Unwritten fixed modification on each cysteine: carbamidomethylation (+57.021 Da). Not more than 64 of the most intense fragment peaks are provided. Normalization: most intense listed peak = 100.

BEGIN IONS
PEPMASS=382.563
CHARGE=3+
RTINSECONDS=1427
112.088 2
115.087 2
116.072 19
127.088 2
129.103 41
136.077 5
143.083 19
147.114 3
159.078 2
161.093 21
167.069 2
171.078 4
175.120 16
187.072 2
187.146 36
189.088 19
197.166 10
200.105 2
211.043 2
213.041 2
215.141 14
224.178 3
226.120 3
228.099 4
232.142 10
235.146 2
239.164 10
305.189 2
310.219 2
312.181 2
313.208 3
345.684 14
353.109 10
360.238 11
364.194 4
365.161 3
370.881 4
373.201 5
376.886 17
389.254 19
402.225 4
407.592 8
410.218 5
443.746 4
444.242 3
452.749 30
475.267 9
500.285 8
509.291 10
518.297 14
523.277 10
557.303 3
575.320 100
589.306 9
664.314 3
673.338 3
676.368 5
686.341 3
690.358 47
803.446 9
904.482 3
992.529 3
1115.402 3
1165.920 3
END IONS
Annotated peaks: 690.36 (y6), 452.75 (y8++), 376.89 (prec-NH3+++), 175.12 (y1), 345.68 (y6++), 360.24 (y3), 509.29 (y9++), 232.14 (y2), 803.45 (y7), 589.31 (y5), 475.27 (y4), 500.29 (y9-H2O++), 443.75 (y8-H2O++), 402.23 (y7++), 673.34 (y6-NH3), 224.18 (b2-H2O), 112.09 (imm(R-NH3))
Proposed peptides:
1) KITITNDKGR: high, 99%
PTMs: none
Elemental formula: C48H88N16O16
Calculated monoisotopic mass: 1144.6564 Da
Matched intensity: 31%
Measured neutral mass: 1144.667 Da

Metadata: This one is from Homo sapiens. Dissociation method: HCD.